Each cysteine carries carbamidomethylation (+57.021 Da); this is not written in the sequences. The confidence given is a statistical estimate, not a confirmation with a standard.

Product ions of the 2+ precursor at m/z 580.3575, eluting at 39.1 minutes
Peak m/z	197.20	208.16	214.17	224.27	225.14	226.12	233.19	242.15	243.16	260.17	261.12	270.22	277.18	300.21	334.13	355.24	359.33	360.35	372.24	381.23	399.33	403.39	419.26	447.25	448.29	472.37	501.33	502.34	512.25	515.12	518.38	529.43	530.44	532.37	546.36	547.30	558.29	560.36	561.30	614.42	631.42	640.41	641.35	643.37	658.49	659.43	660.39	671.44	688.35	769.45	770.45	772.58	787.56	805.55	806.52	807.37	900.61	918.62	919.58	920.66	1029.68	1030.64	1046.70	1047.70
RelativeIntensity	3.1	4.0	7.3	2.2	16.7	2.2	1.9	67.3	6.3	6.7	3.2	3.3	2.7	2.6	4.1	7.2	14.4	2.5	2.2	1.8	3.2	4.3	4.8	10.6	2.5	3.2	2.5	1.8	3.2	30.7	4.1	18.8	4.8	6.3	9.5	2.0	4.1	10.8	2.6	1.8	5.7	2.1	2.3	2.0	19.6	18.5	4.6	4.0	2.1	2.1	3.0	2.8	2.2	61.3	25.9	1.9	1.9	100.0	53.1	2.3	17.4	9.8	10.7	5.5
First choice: IQIFEGIVLK, high
Modifications: none; Elemental formula: C56H94N12O14; Monoisotopic mass: 1158.7012 Da; Mass error: -0.7 ppm; Backbone bonds with an ion: 8 of 9; Observed mass: 1158.700 Da; Order not shown by the fragments: L9-K10
Ion assignments: 260.17 (y2); 359.33 (y3); 472.37 (y4); 529.43 (y5); 658.49 (y6); 805.55 (y7); 403.39 (y7(2+)); 918.62 (y8); 1046.70 (y9); 242.15 (b2); 355.24 (b3); 631.42 (b5); 688.35 (b6); 640.41 (y6-18); 641.35 (y6-17); 787.56 (y7-18); 1029.68 (y9-17); 515.12 (y9-18(2+)); 224.27 (b2-18); 225.14 (b2-17); 614.42 (b5-17); 671.44 (b6-17); 214.17 (a2); 360.35 (y3 13C); 530.44 (y5 13C); 806.52 (y7 13C); 919.58 (y8 13C); 1030.64 (y9-17 13C); 1047.70 (y9 13C)

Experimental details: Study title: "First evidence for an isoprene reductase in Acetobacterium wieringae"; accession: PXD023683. Conditions of this sample: organism: enrichment culture (Acetobacterium wieringae and Comamonas sp.); material: cells; medium: H2/bicarbonate minimal medium; treatment: isoprene; time: 10 days. The digestion used trypsin. For these measurements the instrument was Orbitrap Fusion Lumos and fragmentation was done by HCD. Fragment tolerance: 0.5 m/z.